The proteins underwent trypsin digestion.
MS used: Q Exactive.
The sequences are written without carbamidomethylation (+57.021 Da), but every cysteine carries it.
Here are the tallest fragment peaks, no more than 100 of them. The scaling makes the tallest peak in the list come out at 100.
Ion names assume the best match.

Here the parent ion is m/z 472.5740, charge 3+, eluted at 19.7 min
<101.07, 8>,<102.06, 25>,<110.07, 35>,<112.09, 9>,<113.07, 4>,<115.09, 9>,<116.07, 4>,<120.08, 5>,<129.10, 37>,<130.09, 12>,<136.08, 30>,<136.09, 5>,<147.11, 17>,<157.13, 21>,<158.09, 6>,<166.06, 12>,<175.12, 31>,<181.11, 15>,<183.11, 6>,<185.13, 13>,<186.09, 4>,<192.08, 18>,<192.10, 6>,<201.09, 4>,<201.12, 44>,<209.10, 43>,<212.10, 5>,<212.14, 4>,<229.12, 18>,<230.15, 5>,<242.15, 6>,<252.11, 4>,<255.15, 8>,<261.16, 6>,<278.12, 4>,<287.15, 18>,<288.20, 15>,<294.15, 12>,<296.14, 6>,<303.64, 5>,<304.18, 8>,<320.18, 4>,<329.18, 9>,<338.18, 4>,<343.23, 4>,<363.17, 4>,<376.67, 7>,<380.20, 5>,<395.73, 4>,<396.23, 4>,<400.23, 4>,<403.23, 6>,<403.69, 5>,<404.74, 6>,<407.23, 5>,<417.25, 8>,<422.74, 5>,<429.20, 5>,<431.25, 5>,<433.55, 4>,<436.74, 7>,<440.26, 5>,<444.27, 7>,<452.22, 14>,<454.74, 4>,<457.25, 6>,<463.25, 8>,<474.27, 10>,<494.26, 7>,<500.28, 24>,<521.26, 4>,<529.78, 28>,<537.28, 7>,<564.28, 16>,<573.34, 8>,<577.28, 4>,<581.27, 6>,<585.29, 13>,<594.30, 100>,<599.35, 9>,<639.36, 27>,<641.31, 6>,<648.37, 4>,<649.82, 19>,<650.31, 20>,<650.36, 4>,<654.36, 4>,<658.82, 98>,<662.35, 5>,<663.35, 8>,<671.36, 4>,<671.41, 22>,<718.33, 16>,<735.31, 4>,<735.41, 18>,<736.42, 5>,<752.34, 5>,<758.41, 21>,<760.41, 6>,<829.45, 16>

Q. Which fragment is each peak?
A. 175.12 is y1 +R, 338.18 is y2 +Y, 452.22 is y3 +N, 581.27 is y4 +E, 718.33 is y5 +H, 494.26 is y7++ +IR, 529.78 is y8++ +A, 594.30 is y9++ +E, 658.82 is y10++ +E, 229.12 is b2 +VE, 158.09 is y1-NH3, 521.26 is y8-NH3++, 585.29 is y9-H2O++, 649.82 is y10-H2O++, 650.31 is y10-NH3++, 201.12 is a2, 102.06 is imm E, 110.07 is imm H, 112.09 is imm R-NH3, 136.08 is imm Y

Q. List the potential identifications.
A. VEEAIRHENYR [0.99]

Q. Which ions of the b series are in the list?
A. b2.

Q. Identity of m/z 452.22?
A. The signal at m/z 452.22 corresponds to y3, namely the last 3 residues (NYR), charge 1+.

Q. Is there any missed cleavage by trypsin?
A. 1, after R6.

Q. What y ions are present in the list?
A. y1, y2, y3, y4, y5, y7, y8, y9 and y10.